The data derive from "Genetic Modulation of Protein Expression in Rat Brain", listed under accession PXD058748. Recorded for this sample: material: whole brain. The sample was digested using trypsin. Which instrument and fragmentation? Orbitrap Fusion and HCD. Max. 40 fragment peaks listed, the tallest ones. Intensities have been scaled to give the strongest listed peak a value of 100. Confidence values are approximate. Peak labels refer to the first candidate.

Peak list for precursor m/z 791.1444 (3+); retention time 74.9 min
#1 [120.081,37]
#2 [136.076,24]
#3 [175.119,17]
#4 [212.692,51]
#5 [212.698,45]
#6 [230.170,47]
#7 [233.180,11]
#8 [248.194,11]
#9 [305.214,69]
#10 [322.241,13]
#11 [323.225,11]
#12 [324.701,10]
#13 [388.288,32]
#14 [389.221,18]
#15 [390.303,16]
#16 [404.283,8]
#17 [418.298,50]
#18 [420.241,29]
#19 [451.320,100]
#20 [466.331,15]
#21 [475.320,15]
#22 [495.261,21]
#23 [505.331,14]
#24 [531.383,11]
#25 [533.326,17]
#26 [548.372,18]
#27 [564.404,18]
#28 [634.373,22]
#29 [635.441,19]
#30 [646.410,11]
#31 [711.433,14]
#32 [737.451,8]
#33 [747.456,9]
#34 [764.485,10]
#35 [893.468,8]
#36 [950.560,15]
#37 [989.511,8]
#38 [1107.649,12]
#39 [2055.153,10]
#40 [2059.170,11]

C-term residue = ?
K, that is, lysine.

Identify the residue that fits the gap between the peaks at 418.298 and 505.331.
Spacing 87.033 -> serine (S), residue mass 87.032.

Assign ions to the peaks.
451.32 y1 +K[TMTpro]; 564.40 y2 +L; 635.44 y3 +A; 764.49 y4 +E; 950.56 y5 +W; 418.30 b1 +[TMTpro]-L; 505.33 b2 +S; 634.37 b3 +E; 747.46 b4 +L; 711.43 b7(2+) +NQK[TMTpro]; 390.30 a1; 305.21 tag ion

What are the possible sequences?
[TMTpro]-LSELNQK[TMTpro]WEALK[TMTpro]
Reliability: very high
Also possible: none found

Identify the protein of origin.
Spectrin alpha chain, non-erythrocytic 1 (Sptan1, P16086), residues 865 to 876; number of other genes with the same peptide: 2.

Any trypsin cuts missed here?
The peptide has 1, after K7.

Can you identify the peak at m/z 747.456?
At m/z 747.456: b4, corresponding to the first 4 residues (LSEL), charge 1+.